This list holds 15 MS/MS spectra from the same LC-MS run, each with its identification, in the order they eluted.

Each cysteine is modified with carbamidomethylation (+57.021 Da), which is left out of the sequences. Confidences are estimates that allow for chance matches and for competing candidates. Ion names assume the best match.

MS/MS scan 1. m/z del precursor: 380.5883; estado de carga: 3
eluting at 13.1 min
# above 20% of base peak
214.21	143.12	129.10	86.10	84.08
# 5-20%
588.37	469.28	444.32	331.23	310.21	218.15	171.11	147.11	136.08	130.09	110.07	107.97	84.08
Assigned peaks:
- 84.08: imm. K-NH3
- 86.10: imm. L/I
- 129.10: y1-H2O
- 130.09: y1-NH3
- 147.11: y1
- 218.15: y2
- 331.23: y3
- 444.32: y4
- 469.28: internal DKKP
Candidate: KDKKPVLIAK
Match confidence: 90%
Runners-up: none
Theoretical neutral mass: 1138.7438 Da
Matched intensity: 72%
Protein: Translation elongation factor EF1B beta/delta subunit guanine nucleotide exchange domain-containing protein (DPMN_124029, A0A9D4GVE3)
Organism: Dreissena polymorpha

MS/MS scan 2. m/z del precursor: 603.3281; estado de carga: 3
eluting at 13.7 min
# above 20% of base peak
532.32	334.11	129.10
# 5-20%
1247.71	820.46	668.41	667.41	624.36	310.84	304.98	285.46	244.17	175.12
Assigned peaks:
- 129.10: y1-H2O
- 244.17: y2
- 334.11: b3
- 532.32: y11++
- 624.36: y13++
- 667.41: y6
- 1247.71: y13
Candidate: MSDVKPSPGGGKPKPTPK
Match confidence: 90%
Runners-up: none
Theoretical neutral mass: 1806.9662 Da
Matched intensity: 76%
Protein: Uncharacterized protein (DPMN_114026, A0A9D4KJ51)
Organism: Dreissena polymorpha

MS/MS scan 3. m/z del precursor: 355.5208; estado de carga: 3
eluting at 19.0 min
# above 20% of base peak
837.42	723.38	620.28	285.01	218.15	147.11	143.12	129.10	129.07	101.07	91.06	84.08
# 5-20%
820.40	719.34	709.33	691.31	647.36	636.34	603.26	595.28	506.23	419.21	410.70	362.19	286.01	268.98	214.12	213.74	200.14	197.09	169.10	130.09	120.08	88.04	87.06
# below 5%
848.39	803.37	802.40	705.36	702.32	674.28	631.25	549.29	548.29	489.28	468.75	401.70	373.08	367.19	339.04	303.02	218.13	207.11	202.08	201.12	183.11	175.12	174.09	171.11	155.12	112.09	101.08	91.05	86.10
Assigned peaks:
- 84.08: imm. K-NH3
- 87.06: imm. N
- 88.04: imm. D
- 101.07: a2
- 112.09: imm. R-NH3
- 120.08: imm. F
- 129.07: b2
- 129.10: y1-H2O
- 130.09: y1-NH3
- 143.12: internal AV-CO
- 147.11: y1
- 171.11: internal AV
- 174.09: internal NS-CO
- 200.14: a3
- 201.12: y2-NH3
- 202.08: internal NS
- 214.12: internal VN
- 218.15: y2
- 362.19: y6++
- 410.70: y7-NH3++
- 419.21: y7++
- 468.75: y8++
- 489.28: y4
- 506.23: internal SFRD
- 636.34: y5
- 705.36: y6-H2O
- 723.38: y6
- 820.40: y7-NH3
- 837.42: y7
Candidate: GAVNSFRDAK
Match confidence: 99%
Runners-up: none
Theoretical neutral mass: 1063.5411 Da
Matched intensity: 61%

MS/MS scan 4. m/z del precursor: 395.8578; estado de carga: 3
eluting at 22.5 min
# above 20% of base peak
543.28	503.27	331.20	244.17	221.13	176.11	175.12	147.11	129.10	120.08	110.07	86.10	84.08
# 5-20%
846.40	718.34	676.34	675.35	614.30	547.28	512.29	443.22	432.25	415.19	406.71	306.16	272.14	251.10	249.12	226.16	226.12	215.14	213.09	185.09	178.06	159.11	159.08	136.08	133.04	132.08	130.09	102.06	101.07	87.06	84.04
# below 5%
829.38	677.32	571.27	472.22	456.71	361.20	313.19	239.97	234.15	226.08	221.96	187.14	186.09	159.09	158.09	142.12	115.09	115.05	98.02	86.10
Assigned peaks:
- 84.04: imm. Q-NH3
- 87.06: a1
- 101.07: imm. Q
- 110.07: imm. H
- 120.08: imm. F
- 158.09: y1-NH3
- 175.12: y1
- 226.08: b2-NH3
- 306.16: y2
- 415.19: y6-NH3++
- 443.22: y3
- 472.22: y7++
- 571.27: y4
- 718.34: y5
- 829.38: y6-NH3
- 846.40: y6
Candidate: NQPQFQHMR
Match confidence: 99%
Runners-up: none
Theoretical neutral mass: 1184.5509 Da
Matched intensity: 24%

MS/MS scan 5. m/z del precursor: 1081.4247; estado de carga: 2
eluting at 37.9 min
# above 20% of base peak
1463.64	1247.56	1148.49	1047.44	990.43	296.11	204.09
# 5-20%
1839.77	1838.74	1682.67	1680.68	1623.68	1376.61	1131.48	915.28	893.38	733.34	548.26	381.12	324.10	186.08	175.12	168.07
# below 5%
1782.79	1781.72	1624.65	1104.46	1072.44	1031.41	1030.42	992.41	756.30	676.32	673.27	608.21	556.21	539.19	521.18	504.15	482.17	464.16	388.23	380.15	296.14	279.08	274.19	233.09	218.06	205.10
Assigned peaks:
- 175.12: y1
- 218.06: internal GC
- 274.19: y2
- 296.11: a2
- 324.10: b2
- 381.12: b3
- 388.23: y3
- 464.16: b4-H2O
- 482.17: b4
- 521.18: b5-H2O
- 539.19: b5
- 548.26: y4
- 676.32: y5
- 733.34: y6
- 893.38: y7
- 915.28: b8
- 990.43: y8
- 992.41: y18-H2O++
- 1030.42: y9-NH3
- 1047.44: y9
- 1131.48: y10-NH3
- 1148.49: y10
- 1247.56: y11
- 1376.61: y12
- 1463.64: y13
- 1623.68: y14
- 1680.68: y15
- 1781.72: y16
- 1838.74: y17
Candidate: CYGTGCSEVTGPCGQCNVR
Match confidence: 90%
Runners-up: none
Theoretical neutral mass: 2160.8445 Da
Matched intensity: 81%
Protein: Uncharacterized protein (DPMN_031324, A0A9D4RH80)
Organism: Dreissena polymorpha

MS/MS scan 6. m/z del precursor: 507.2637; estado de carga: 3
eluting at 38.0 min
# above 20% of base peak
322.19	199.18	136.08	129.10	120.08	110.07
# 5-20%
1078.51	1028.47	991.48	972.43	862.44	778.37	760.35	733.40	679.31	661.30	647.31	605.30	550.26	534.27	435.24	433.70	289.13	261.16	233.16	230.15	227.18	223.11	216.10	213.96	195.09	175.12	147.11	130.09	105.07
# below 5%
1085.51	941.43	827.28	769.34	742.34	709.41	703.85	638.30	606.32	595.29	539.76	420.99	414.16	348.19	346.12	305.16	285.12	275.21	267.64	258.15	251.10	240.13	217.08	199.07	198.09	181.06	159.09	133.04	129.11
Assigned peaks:
- 120.08: imm. F
- 129.11: imm. R
- 175.12: y1
- 198.09: internal SQ-H2O
- 199.07: internal SE-H2O
- 199.18: a2
- 216.10: internal SQ
- 217.08: internal SE
- 227.18: b2
- 230.15: internal EK-CO
- 240.13: internal EK-H2O
- 258.15: internal EK
- 267.64: y4++
- 305.16: y2-NH3
- 322.19: y2
- 346.12: internal SEE
- 534.27: y4
- 539.76: y9++
- 605.30: y5
- 638.30: y11-H2O++
- 647.31: y11++
- 703.85: y12++
- 733.40: y6
- 862.44: y7
- 991.48: y8
- 1078.51: y9
Candidate: ILSQSEEKAPDFR
Match confidence: 99%
Runners-up: none
Theoretical neutral mass: 1518.7678 Da
Matched intensity: 51%

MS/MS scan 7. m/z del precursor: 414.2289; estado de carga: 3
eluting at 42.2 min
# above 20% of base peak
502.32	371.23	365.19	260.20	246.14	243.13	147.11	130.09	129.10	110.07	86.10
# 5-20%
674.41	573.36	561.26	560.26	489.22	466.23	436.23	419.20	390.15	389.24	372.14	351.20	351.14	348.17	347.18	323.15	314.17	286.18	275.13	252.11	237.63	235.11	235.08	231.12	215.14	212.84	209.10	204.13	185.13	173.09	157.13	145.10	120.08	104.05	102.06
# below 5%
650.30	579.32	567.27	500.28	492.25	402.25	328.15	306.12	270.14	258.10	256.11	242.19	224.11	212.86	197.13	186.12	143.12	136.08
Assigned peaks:
- 86.10: imm. L/I
- 102.06: imm. E
- 104.05: imm. M
- 110.07: imm. H
- 129.10: y1-H2O
- 130.09: y1-NH3
- 145.10: internal TA-CO
- 147.11: y1
- 157.13: internal AL-CO
- 173.09: internal TA
- 185.13: internal AL
- 209.10: internal HA
- 215.14: internal LE-CO
- 224.11: internal NH-CO
- 242.19: y2-H2O
- 243.13: internal LE
- 252.11: internal NH
- 260.20: y2
- 286.18: internal TAL
- 314.17: internal ALE
- 323.15: internal NHA
- 347.18: b3-H2O
- 348.17: b3-NH3
- 365.19: b3
- 371.23: y3-H2O
- 389.24: y3
- 419.20: b4-NH3
- 436.23: b4
- 502.32: y4
- 567.27: b5
- 573.36: y5
- 650.30: b6-H2O
- 674.41: y6
Candidate: LNHAMTALEIK
Match confidence: 99%
Runners-up: none
Theoretical neutral mass: 1239.6645 Da
Matched intensity: 72%
Likely co-fragmented peptide: HHDVAVLDFGK, 3+, precursor 413.22. Ions: y2 204.13, b2 275.13, y3 351.20, b3 390.15, y4 466.23, b4 489.22, b5 560.26, y5 579.32

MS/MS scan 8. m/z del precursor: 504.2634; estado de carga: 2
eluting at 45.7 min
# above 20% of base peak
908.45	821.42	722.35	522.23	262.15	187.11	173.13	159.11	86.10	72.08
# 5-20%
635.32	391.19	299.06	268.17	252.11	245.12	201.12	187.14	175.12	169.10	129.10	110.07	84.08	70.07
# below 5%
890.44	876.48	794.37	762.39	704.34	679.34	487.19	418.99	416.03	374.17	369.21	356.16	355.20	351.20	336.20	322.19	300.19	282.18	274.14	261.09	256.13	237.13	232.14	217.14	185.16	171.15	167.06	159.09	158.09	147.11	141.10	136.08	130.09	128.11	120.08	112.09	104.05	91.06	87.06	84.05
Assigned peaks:
- 72.08: imm. V
- 84.05: imm. E-H2O
- 86.10: imm. L/I
- 104.05: imm. M
- 112.09: imm. R-NH3
- 158.09: y1-NH3
- 159.11: a2
- 169.10: b2-H2O
- 173.13: internal SI-CO
- 175.12: y1
- 187.11: b2
- 201.12: internal SI
- 245.12: y2-NH3
- 256.13: internal SVS-H2O
- 261.09: internal ME
- 262.15: y2
- 268.17: b3-H2O
- 274.14: internal SVS
- 282.18: internal VSI-H2O
- 300.19: internal VSI
- 355.20: b4-H2O
- 374.17: y3-NH3
- 391.19: y3
- 522.23: y4
- 635.32: y5
- 704.34: y6-H2O
- 722.35: y6
- 821.42: y7
- 890.44: y8-H2O
- 908.45: y8
Candidate: VSVSIMESR
Match confidence: 99%
Runners-up: none
Theoretical neutral mass: 1006.5117 Da
Matched intensity: 80%
Protein: Uncharacterized protein (DPMN_117771, A0A9D4JPL9)
Organism: Dreissena polymorpha

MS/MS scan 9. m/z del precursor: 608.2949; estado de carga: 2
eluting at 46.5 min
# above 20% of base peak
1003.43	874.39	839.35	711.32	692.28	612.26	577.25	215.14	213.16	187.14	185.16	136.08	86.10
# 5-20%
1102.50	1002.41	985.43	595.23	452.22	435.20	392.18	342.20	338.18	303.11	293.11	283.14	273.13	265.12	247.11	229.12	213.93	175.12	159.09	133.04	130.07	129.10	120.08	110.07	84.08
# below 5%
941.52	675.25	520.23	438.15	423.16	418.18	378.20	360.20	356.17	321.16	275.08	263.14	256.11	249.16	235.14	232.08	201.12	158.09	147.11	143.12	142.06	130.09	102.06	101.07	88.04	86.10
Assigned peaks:
- 86.10: imm. L/I
- 102.06: imm. E
- 133.04: imm. C(cam)
- 136.08: imm. Y
- 158.09: y1-NH3
- 175.12: y1
- 185.16: a2
- 201.12: internal VE-CO
- 213.16: b2
- 229.12: internal VE
- 235.14: internal YV-CO
- 263.14: internal YV
- 265.12: internal EY-CO
- 293.11: internal EY
- 321.16: y2-NH3
- 338.18: y2
- 342.20: b3
- 356.17: y5++
- 392.18: internal VEY
- 435.20: y3-NH3
- 438.15: internal CNY
- 452.22: y3
- 595.23: y4-NH3
- 612.26: y4
- 711.32: y5
- 874.39: y6
- 985.43: y7-H2O
- 1003.43: y7
- 1102.50: y8
Candidate: LVEYVCNYR
Match confidence: 99%
Runners-up: none
Theoretical neutral mass: 1214.5754 Da
Matched intensity: 66%
Protein: Uncharacterized protein (DPMN_145644, A0A9D4J1D9)
Organism: Dreissena polymorpha

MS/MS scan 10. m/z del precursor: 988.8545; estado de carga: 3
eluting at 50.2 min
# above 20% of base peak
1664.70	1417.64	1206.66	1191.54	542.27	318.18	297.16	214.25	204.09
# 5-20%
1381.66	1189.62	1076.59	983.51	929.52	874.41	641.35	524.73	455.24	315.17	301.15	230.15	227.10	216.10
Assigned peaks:
- 230.15: b2
- 301.15: y3-NH3
- 318.18: y3
- 455.24: y4
- 542.27: y5
- 641.35: y6
- 929.52: b8
- 983.51: b17-H2O++
- 1076.59: b9
- 1189.62: y11-NH3
- 1206.66: y11
Candidate: KTITKDELFTIEDSHPQVQIVSHNGK
Match confidence: 90%
Runners-up: none
Theoretical neutral mass: 2963.5352 Da
Matched intensity: 38%
Protein: Fascin (DPMN_023724, A0A9D4LMM8)
Organism: Dreissena polymorpha

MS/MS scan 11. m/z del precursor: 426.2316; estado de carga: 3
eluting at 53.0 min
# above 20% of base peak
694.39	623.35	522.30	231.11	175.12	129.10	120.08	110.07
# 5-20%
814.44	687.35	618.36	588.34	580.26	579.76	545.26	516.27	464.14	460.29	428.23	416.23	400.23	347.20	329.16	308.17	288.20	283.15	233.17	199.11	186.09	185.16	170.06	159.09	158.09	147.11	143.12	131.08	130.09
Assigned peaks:
- 110.07: imm. H
- 120.08: imm. F
- 158.09: y1-NH3
- 175.12: y1
- 283.15: b5-H2O++
- 288.20: y2
- 308.17: internal AVH
- 329.16: b3-H2O
- 416.23: y7++
- 428.23: b4-H2O
- 522.30: y4
- 623.35: y5
- 694.39: y6
Candidate: QFAVHATSFLR
Match confidence: 99%
Runners-up: none
Theoretical neutral mass: 1275.6724 Da
Matched intensity: 61%

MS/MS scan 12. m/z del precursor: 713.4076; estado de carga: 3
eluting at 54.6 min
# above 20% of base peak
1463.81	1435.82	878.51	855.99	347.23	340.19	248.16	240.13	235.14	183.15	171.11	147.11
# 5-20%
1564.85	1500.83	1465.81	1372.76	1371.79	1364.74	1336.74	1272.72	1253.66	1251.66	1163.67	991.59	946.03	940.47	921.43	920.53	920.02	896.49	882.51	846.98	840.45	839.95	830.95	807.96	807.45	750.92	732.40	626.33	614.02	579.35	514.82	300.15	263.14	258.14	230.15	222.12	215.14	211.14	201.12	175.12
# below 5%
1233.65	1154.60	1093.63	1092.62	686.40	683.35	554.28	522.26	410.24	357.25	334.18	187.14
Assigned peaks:
- 147.11: y1
- 171.11: b2
- 183.15: internal PI-CO
- 187.14: internal IT-CO
- 201.12: internal VT
- 211.14: internal PI
- 215.14: internal IT
- 230.15: y2-H2O
- 240.13: internal EK-H2O
- 248.16: y2
- 258.14: internal EK
- 300.15: b3
- 340.19: internal PIE
- 347.23: y3
- 410.24: b4-H2O
- 514.82: y9++
- 554.28: internal PIEVD
- 579.35: y10++
- 686.40: y12++
- 750.92: y13++
- 807.45: y14++
- 830.95: b15-H2O++
- 839.95: b15++
- 840.45: b15++ isotope
- 846.98: y15-H2O++
- 855.99: y15++
- 896.49: b16++
- 920.02: y16++
- 920.53: y16++ isotope
- 946.03: b17++
- 1272.72: y11
- 1371.79: y12
- 1500.83: y13
Candidate: GLEKPIEVDETRPITIVTK
Match confidence: 99%
Runners-up: none
Theoretical neutral mass: 2137.1994 Da
Matched intensity: 66%
Protein: Uncharacterized protein (DPMN_118122, A0A9D4JN80)
Organism: Dreissena polymorpha

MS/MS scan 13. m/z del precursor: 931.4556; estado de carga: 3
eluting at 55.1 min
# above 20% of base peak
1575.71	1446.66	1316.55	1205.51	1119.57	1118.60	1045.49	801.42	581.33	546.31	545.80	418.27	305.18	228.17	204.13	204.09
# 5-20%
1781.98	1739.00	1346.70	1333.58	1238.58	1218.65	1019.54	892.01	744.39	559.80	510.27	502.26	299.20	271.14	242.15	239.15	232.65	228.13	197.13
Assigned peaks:
- 204.13: y2
- 228.17: b2
- 242.15: internal LQ
- 271.14: internal GNV
- 299.20: b3
- 305.18: y3
- 418.27: y4
- 510.27: b10++
- 559.80: b11++
- 581.33: y5
- 744.39: y6
- 801.42: y7
- 1019.54: b10
- 1045.49: y9
- 1118.60: b11
- 1205.51: y10
- 1238.58: y22-H2O++
- 1316.55: y11-NH3
- 1333.58: y11
- 1346.70: b13
- 1446.66: y12
- 1575.71: y13
Candidate: VKASGNKYGNVVELQCDEGYYLTGK
Match confidence: 99%
Runners-up: none
Theoretical neutral mass: 2791.3487 Da
Matched intensity: 74%
Protein: Sushi, von Willebrand factor type A, EGF and pentraxin domain-containing protein 1 (DPMN_082738, A0A9D3Y9T2)
Organism: Dreissena polymorpha

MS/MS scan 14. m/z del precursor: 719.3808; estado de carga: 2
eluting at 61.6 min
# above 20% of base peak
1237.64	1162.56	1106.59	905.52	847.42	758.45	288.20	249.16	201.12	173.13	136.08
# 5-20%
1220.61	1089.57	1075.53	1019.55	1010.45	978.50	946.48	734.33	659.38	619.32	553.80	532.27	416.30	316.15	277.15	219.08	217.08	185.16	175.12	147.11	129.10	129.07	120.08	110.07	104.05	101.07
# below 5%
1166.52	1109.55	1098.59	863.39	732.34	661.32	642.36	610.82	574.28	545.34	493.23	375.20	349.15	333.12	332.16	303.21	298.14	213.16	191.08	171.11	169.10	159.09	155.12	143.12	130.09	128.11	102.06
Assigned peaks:
- 102.06: imm. E
- 104.05: imm. M
- 120.08: imm. F
- 129.10: y1-H2O
- 130.09: y1-NH3
- 147.11: y1
- 173.13: a2
- 191.08: internal MS-CO
- 201.12: b2
- 219.08: internal MS
- 303.21: y2
- 332.16: b3
- 333.12: internal MSN
- 349.15: internal SNF
- 416.30: y3
- 545.34: y4
- 553.80: y9++
- 610.82: y10-NH3++
- 619.32: y10++
- 642.36: y5-NH3
- 659.38: y5
- 758.45: y6
- 905.52: y7
- 1019.55: y8
- 1089.57: y9-NH3
- 1106.59: y9
- 1220.61: y10-NH3
- 1237.64: y10
Candidate: TVMSNFVNELRK
Match confidence: 99%
Runners-up: none
Theoretical neutral mass: 1436.7446 Da
Matched intensity: 55%
Protein: NTR domain-containing protein (DPMN_187031, A0A9D4DN93)
Organism: Dreissena polymorpha

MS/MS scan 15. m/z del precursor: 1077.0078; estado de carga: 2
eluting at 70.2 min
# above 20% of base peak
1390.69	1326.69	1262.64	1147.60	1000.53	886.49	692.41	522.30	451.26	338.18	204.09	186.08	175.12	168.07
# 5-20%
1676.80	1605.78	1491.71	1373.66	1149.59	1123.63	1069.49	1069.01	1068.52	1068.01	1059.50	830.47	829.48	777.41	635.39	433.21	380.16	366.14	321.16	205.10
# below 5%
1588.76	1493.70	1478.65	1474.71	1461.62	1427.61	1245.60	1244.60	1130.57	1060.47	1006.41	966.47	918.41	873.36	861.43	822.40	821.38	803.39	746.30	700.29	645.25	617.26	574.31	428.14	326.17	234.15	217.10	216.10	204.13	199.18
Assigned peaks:
- 175.12: y1
- 205.10: b2
- 216.10: internal NT
- 321.16: y2-NH3
- 338.18: y2
- 433.21: b4
- 451.26: y3
- 522.30: y4
- 574.31: y10++
- 635.39: y5
- 645.25: b6-NH3
- 692.41: y6
- 746.30: b7-NH3
- 803.39: y14++
- 829.48: y7
- 873.36: b8-H2O
- 886.49: y8
- 918.41: y16++
- 1000.53: y9
- 1006.41: b9
- 1068.01: precursor-H2O++
- 1130.57: y10-NH3
- 1147.60: y10
- 1244.60: y11-H2O
- 1245.60: y11-NH3
- 1262.64: y11
- 1373.66: y12-NH3
- 1390.69: y12
- 1461.62: b13
- 1474.71: y13-NH3
- 1491.71: y13
- 1588.76: y14-NH3
- 1605.78: y14
Candidate: FGLDDNTQDFNGHGIALYR
Match confidence: 99%
Runners-up: none
Theoretical neutral mass: 2151.9974 Da
Matched intensity: 57%
Protein: Rab GDP dissociation inhibitor (DPMN_121140, A0A9D4GSZ6)
Organism: Dreissena polymorpha

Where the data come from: Species of origin: Dreissena polymorpha. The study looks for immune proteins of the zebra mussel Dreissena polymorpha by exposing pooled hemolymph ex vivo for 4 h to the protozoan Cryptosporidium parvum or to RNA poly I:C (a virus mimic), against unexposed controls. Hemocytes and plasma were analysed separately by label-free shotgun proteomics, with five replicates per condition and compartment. Cleavage enzyme: trypsin. Instrument | Q Exactive HF.